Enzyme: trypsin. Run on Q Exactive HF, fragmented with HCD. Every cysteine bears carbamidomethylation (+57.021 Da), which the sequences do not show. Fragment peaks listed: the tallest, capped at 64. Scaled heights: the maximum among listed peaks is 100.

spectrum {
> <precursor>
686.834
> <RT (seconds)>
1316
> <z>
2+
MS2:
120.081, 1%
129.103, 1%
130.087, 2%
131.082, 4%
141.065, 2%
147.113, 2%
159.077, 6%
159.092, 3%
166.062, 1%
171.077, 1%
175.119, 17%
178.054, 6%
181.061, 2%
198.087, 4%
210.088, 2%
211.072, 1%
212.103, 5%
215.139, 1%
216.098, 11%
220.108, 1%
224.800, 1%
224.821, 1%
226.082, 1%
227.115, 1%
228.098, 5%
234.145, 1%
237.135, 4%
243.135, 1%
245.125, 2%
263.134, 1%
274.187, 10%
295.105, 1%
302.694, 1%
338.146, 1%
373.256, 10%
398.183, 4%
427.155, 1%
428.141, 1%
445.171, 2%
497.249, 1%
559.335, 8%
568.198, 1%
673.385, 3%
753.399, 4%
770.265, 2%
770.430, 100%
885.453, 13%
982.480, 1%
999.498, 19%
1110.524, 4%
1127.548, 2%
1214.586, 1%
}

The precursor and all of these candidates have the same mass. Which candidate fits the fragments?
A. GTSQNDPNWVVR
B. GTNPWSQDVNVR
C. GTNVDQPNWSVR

It's A: GTSQNDPNWVVR. Matching the b and y ions to the spectrum gives 11 for A, 4 for B and 4 for C.

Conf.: 99%
Labelled peaks: a2 = 131.08 | b2-H2O = 141.07 | b2 = 159.08 | Imm-W = 159.09 | y1 = 175.12 | int. SQ-H2O = 198.09 | int. PN = 212.10 | int. SQ = 216.10 | b3-H2O = 228.10 | y2 = 274.19 | y3 = 373.26 | int. PNW = 398.18 | int. SQND = 445.17 | int. PNWV = 497.25 | y4 = 559.34 | y5 = 673.39 | y6-NH3 = 753.40 | y6 = 770.43 | y7 = 885.45 | y8-NH3 = 982.48 | y8 = 999.50 | y9-NH3 = 1110.52 | y9 = 1127.55 | y10 = 1214.59